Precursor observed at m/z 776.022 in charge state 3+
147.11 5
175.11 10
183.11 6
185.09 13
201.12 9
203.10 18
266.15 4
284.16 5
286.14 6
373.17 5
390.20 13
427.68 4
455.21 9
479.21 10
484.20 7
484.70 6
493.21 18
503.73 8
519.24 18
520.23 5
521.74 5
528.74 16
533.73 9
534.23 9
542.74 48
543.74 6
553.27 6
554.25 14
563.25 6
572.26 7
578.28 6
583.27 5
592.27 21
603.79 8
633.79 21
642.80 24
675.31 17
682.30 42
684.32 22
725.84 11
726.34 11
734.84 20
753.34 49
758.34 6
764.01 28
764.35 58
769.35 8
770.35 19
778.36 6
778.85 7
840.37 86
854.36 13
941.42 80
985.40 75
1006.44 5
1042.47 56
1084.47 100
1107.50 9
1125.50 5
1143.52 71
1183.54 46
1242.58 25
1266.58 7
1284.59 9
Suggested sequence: TTNVHGDEMVVTTTSAYENEK (prob. 99%)
Source protein: Pre-mRNA-splicing factor spp42 (spp42, O14187); Taxon: Schizosaccharomyces pombe; Measured neutral mass: 2325.044 Da; Stretches of unproven order: N3-H5, G6-E8, N19-E20
Peak labels:
147.11 5 y1
175.11 10 a2
183.11 6 internal VT-H2O
185.09 13 b2-H2O
201.12 9 internal VT
203.10 18 b2
266.15 4 ?
284.16 5 ?
286.14 6 ?
373.17 5 y3-NH3
390.20 13 y3
427.68 4 b8++
455.21 9 ?
479.21 10 ?
484.20 7 b9-H2O++
484.70 6 ?
493.21 18 b9++
503.73 8 ?
519.24 18 y4
520.23 5 ?
521.74 5 y9++
528.74 16 ?
533.73 9 b10-H2O++
534.23 9 b10-H2O++ isotope
542.74 48 b10++
543.74 6 ?
553.27 6 b5
554.25 14 ?
563.25 6 y10-H2O++
572.26 7 y10++
578.28 6 ?
583.27 5 b11-H2O++
592.27 21 b11++
603.79 8 ?
633.79 21 b12-H2O++
642.80 24 b12++
675.31 17 ?
682.30 42 y5
684.32 22 b13-H2O++
725.84 11 ?
726.34 11 ?
734.84 20 b14-H2O++
753.34 49 y6
758.34 6 ?
764.01 28 ?
764.35 58 ?
769.35 8 ?
770.35 19 prec-NH3+++
778.36 6 b15-H2O++
778.85 7 b15-NH3++
840.37 86 y7
854.36 13 b8
941.42 80 y8
985.40 75 b9
1006.44 5 ?
1042.47 56 y9
1084.47 100 b10
1107.50 9 ?
1125.50 5 y10-H2O
1143.52 71 y10
1183.54 46 b11
1242.58 25 y11
1266.58 7 b12-H2O
1284.59 9 b12

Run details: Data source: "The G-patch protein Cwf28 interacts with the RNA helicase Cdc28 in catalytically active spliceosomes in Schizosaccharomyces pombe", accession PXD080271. In terms of species, the sample is from Schizosaccharomyces pombe. Conditions of this sample: strain: h- cwf28-TAP::KanMX4; genotype: Cwf28 C-terminally TAP-tagged; material: tandem affinity purification eluate from cells; treatment: bait: Cwf28-TAP; medium: YE + 5S, 32 °C; extract: tandem affinity purification, tryptic digest. Cleaved with trypsin. Recorded with HCD fragmentation (instrument: LTQ Orbitrap Elite).